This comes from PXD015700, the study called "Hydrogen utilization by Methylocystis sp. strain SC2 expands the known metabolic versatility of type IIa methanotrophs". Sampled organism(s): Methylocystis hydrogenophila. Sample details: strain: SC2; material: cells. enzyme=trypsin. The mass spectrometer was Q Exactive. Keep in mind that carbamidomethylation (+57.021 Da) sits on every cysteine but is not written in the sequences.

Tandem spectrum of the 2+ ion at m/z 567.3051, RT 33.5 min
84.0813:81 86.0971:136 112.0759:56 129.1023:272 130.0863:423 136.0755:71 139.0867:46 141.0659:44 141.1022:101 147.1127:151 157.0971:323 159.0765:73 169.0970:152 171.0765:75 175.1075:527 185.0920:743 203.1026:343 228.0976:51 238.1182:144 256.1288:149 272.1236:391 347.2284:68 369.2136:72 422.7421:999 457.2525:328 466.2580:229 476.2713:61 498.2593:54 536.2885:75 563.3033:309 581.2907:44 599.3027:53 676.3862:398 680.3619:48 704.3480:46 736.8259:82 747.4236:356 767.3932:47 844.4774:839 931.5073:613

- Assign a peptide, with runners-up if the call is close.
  {"TTSPALSETVK": "secure"}

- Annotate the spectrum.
  y1 at 147.11, y3 at 347.23, y4 at 476.27, y5 at 563.30, y6 at 676.39, y7 at 747.42, y8 at 844.48, y8++ at 422.74, y9 at 931.51, y9++ at 466.26, b2 at 203.10, y1-H2O at 129.10, y1-NH3 at 130.09, y9-H2O++ at 457.25, b2-H2O at 185.09, b3-H2O at 272.12, a2 at 175.11, int(PA-CO) at 141.10, int(PA) at 169.10, int(SPA-H2O) at 238.12, int(SPA) at 256.13, int(SPAL) at 369.21, int(PALSE) at 498.26, int(PALSET) at 599.30, immonium K-NH3 at 84.08, immonium L/I at 86.10

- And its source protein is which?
  Energy transducer TonB (EHO51_12990, A0A3G8M8P5, Methylocystis rosea), residues 114 to 124.

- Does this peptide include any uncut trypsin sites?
  Zero missed sites.